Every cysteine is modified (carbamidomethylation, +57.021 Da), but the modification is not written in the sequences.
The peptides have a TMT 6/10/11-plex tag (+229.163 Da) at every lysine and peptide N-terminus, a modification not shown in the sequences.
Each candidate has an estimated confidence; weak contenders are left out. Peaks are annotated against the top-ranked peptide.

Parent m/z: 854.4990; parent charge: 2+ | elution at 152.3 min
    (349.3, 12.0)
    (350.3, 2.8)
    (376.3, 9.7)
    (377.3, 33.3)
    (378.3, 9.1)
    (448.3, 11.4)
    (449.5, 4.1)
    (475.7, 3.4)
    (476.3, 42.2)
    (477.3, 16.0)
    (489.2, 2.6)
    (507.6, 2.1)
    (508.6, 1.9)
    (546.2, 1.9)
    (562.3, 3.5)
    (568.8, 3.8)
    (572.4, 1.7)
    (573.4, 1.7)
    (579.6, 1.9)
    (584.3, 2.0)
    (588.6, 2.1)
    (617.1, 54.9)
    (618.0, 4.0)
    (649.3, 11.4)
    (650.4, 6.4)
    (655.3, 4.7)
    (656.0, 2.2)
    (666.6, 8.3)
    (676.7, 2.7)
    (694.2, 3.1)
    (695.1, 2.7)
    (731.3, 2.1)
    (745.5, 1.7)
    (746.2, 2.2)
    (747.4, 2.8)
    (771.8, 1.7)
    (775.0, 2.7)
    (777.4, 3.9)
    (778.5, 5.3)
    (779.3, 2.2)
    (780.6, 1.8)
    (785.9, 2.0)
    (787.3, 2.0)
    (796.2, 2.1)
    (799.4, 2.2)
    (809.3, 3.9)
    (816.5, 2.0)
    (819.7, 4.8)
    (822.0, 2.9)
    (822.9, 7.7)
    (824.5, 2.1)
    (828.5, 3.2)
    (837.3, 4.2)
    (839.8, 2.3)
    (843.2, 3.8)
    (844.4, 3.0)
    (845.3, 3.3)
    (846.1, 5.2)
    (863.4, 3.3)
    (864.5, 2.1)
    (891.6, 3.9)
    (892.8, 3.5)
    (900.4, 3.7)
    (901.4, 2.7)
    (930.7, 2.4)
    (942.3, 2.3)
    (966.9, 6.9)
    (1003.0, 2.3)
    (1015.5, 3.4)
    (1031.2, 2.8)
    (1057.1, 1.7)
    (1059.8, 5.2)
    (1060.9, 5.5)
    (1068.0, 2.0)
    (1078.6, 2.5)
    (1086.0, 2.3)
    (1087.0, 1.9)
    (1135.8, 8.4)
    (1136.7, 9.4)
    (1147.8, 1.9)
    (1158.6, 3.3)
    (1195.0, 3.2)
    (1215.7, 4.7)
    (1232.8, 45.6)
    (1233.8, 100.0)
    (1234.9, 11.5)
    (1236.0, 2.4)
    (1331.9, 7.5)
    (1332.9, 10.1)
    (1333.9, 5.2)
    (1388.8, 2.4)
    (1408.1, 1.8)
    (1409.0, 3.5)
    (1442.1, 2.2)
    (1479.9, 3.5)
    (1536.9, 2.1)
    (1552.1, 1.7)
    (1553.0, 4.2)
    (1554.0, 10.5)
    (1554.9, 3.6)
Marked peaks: y1 +K at 376.3; y3 +SW at 649.3; y4 +E at 778.5; y5 +L at 891.6; y7 +PF at 1135.8; y8 +P at 1232.8; y8 2+ at 617.1; y9 +V at 1331.9; y9 2+ at 666.6; b1 +F at 377.3; b2 +V at 476.3; b3 +P at 573.4; b6 +PFL at 930.7; b7 +E at 1059.8; b9 +SW at 1332.9; y8-NH3 at 1215.7; a1 at 349.3; a2 at 448.3; b1 iso1 at 378.3; b2 iso1 at 477.3; y3 iso1 at 650.4; b9 iso1 at 1333.9
Proposed sequence: FVPPFLESWK 0.99
Modifications: only the fixed ones
Theoretical neutral mass: 1706.9802 Da
Share of listed intensity explained: 48%
From protein: Uncharacterized protein (PAPYR_8915, A0ABQ8U9L3)
Protein positions: 57-66
Taxon: Paratrimastix pyriformis
Neutral mass: 1706.983 Da
Residues whose order the peaks leave open: P4-F5, S8-W9

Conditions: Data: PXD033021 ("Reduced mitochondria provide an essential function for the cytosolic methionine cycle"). Source species: Paratrimastix pyriformis. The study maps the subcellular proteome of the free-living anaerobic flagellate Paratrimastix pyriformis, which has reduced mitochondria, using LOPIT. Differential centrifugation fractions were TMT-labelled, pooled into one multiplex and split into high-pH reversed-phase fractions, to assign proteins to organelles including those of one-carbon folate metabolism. Sample details: material: cells; tmt channels: differential centrifugation subcellular fractions (LOPIT). Cleaved with trypsin. Instrument: Orbitrap Fusion; fragmentation: CID. Fragment tolerance: 0.5 m/z.